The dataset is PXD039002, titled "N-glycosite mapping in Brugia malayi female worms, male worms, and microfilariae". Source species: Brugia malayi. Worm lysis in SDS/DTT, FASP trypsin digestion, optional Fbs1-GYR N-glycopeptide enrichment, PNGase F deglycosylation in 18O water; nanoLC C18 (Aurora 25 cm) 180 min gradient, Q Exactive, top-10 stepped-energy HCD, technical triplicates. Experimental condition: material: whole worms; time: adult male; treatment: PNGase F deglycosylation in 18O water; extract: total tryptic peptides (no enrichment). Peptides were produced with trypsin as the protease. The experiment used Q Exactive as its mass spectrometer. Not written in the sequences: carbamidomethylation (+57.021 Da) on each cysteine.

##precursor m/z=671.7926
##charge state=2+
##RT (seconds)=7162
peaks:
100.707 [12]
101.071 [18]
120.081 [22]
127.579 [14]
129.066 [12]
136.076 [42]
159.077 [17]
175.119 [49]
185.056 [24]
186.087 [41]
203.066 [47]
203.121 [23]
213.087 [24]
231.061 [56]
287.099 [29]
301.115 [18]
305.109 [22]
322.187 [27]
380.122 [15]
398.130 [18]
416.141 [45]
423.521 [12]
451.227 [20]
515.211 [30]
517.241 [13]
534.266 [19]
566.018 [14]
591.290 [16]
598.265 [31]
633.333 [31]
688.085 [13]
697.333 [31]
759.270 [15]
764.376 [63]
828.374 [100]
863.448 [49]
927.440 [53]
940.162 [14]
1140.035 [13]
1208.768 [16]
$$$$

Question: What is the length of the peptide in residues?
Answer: Residues: 11.

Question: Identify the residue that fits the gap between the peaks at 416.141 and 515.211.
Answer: Here the gap is 99.070, a match for valine (V) with its residue mass of 99.068.

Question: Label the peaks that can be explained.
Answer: 101.071 [immonium Q] | 120.081 [immonium F] | 175.119 [y1] | 186.087 [internal GQ] | 203.066 [a2] | 231.061 [b2] | 301.115 [internal DGQ] | 322.187 [y2] | 398.130 [b4-H2O] | 416.141 [b4] | 451.227 [y3] | 515.211 [b5] | 534.266 [y4-CH4SO] | 598.265 [y4] | 633.333 [y5-CH4SO] | 697.333 [y5] | 764.376 [y6-CH4SO] | 828.374 [y6] | 863.448 [y7-CH4SO] | 927.440 [y7]

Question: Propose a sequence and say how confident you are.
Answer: DDGQVMVM[Oxidation]EFR
Assignment confidence: secure, 99%

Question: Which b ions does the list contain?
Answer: b2, b4 and b5.

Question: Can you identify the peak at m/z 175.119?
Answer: At m/z 175.119 the ion is y1, which denotes the last residue (R), charge 1+.